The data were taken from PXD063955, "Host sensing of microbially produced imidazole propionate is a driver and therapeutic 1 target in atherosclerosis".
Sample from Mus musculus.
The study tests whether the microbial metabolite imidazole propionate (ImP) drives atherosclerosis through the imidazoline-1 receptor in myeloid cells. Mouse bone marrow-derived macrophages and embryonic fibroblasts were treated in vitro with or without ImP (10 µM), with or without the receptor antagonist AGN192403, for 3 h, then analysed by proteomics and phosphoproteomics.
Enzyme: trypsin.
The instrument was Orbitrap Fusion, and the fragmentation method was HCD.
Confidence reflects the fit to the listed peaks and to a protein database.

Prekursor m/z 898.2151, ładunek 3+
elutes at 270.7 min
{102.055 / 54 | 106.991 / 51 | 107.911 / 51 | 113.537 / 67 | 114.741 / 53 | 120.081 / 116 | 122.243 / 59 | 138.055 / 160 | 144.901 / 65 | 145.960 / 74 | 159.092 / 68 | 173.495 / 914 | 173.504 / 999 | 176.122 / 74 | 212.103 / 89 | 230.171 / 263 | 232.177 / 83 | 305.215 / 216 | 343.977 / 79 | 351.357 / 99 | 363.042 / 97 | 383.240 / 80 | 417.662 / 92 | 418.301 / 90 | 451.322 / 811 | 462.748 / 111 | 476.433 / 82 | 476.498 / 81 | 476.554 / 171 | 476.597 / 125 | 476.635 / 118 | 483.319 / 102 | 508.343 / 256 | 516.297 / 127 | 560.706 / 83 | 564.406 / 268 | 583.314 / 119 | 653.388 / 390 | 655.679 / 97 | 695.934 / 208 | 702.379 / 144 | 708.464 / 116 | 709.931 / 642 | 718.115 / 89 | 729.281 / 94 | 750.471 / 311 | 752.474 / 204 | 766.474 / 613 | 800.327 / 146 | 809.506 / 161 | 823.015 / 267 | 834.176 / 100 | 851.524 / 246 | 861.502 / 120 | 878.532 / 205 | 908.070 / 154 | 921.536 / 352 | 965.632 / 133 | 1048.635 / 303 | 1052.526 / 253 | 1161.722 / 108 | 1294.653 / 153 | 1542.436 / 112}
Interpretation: [TMTpro]-DIK[TMTpro]PENLLLGLQGELK[TMTpro], probability 0.99
Modifications: a TMTpro tag on the N-terminus, a TMTpro tag on K3 and a TMTpro tag on K16
Formula: C104[13C]21H213N23[15N]6O34
Intensity explained: 41%
Cleavages seen: 10 of 15
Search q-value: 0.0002
Protein's organism: Mus musculus
Observed mass: 2691.623 Da
Order not shown by the fragments: D1-K3, P4-N6, G13-E14
Assignments: imm E = 102.055, intact tag = 305.215, y1 = 451.322, b3 2+ = 483.319, y2 = 564.406, b6 2+ = 653.388, b7 2+ = 709.931, y4 = 750.471, b8 2+ = 766.474, b9 2+ = 823.015, b10 2+ = 851.524, y5-NH3 = 861.502, y5 = 878.532, b11 2+ = 908.070, b3 = 965.632, y7 = 1048.635, y8 = 1161.722